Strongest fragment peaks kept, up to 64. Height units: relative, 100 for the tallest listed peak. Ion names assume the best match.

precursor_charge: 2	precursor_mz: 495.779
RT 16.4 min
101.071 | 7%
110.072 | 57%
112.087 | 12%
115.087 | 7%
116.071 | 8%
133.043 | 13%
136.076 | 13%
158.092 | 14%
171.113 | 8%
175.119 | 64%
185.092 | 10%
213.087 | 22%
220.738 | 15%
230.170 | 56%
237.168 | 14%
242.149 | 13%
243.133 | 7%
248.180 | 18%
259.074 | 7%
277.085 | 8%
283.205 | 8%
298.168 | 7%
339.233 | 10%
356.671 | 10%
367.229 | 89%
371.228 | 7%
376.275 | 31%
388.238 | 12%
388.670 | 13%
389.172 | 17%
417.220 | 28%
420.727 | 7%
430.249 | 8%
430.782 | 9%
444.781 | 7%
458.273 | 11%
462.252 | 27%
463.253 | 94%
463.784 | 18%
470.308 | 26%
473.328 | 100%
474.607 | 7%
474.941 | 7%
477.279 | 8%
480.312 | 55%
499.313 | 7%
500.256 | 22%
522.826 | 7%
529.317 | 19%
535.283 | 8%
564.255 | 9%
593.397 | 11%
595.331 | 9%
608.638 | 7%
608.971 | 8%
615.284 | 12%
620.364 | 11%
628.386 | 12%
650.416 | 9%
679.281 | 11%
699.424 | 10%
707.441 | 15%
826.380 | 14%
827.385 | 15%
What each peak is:
- y1 +K[+229.1629], 376.275
- y2 +P, 473.328
- y3 +M[+15.9949], 620.364
- b3 +AGL, 242.149
- b6 +EM[+15.9949]P, 615.284
- a2, 101.071
- tag ion, 230.170
Best match: AGLEM[+15.9949]PK[+229.1629]
Confidence: 50%
Competing matches: n/a

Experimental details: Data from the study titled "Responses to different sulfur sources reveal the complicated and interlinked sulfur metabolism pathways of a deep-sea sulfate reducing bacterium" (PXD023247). Origin (species): Oceanidesulfovibrio marinus. Sample details: run type: fraction series; strain: CS1; material: cells. Digestion was done with trypsin. Recorded with HCD fragmentation (instrument: Q Exactive Plus).